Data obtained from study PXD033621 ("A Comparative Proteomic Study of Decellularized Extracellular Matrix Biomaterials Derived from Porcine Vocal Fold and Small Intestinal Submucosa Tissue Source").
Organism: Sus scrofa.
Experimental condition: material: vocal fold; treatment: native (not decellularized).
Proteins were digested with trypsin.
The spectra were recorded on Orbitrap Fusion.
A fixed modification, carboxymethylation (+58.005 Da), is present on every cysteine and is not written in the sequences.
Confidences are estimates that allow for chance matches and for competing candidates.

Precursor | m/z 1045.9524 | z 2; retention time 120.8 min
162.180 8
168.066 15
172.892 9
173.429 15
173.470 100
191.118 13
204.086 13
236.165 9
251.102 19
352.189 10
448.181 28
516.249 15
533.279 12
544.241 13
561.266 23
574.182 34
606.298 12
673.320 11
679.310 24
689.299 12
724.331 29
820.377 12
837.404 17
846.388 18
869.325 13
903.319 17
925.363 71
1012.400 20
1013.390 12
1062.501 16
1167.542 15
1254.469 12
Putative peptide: AFNDLYLQNSPEACDYGL
Posterior probability: 90%
Not ruled out: n/a
Mass error: -1.7 ppm
Share of listed intensity explained: 44%
Cleavages seen: 7 of 17
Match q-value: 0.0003
Observed mass: 2089.890 Da
What each peak is:
162.180 8 none
168.066 15 none
172.892 9 none
173.429 15 none
173.470 100 none
191.118 13 a2
204.086 13 none
236.165 9 none
251.102 19 none
352.189 10 y3
448.181 28 b4
516.249 15 none
533.279 12 none
544.241 13 b5-NH3
561.266 23 b5
574.182 34 PEACD internal
606.298 12 none
673.320 11 none
679.310 24 none
689.299 12 none
724.331 29 b6
820.377 12 b7-NH3
837.404 17 b7
846.388 18 none
869.325 13 none
903.319 17 none
925.363 71 y8
1012.400 20 y9
1013.390 12 none
1062.501 16 b9-NH3
1167.542 15 none
1254.469 12 none